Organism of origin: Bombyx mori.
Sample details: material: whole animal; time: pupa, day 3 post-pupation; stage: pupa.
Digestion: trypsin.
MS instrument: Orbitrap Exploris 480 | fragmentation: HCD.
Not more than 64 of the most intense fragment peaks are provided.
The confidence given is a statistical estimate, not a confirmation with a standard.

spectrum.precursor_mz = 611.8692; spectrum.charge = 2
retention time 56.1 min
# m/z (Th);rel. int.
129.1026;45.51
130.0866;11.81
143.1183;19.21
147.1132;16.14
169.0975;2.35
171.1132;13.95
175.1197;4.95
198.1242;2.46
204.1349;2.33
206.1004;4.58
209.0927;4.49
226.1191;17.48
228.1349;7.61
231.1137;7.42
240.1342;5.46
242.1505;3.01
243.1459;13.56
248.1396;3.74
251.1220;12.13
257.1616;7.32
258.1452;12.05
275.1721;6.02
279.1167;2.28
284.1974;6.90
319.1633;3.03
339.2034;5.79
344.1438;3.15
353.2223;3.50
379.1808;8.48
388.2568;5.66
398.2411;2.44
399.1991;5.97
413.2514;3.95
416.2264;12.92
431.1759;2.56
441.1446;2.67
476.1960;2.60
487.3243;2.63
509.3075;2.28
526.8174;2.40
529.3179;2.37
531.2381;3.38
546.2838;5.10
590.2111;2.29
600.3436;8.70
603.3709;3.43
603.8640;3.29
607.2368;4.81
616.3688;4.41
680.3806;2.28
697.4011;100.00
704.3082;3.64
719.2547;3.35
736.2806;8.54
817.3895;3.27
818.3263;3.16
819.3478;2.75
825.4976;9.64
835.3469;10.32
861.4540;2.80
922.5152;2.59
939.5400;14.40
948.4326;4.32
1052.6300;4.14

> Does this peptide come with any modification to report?
Modifications to report: none.

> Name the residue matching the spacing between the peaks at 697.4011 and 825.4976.
The two peaks differ by 128.0965; this matches lysine (K), residue mass 128.0950.

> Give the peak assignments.
y7 at 697.4011 | a2 at 143.1183 | y9 at 939.5400 | b2 at 171.1132 | int(NK) at 243.1459 | y4 at 416.2264 | y8 at 825.4976 | y6 at 600.3436 | int(LN) at 228.1349 | b3 at 284.1974 | y4-NH3 at 399.1991 | b7-NH3++ at 339.2034 | y1 at 175.1197 | y10 at 1052.6300 | y8++ at 413.2514 | y9-NH3 at 922.5152 | b4 at 398.2411 | y10++ at 526.8174 | int(PA) at 169.0975 | y7-NH3 at 680.3806 | b5-NH3 at 509.3075

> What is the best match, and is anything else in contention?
{"GILNKPALPGSR": 0.99}

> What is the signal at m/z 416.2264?
m/z 416.2264 represents y4, namely the last 4 residues (PGSR), charge 1+.

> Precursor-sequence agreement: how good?
theoretical_mz=611.8670; error=+3.7 ppm.

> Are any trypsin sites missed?
None.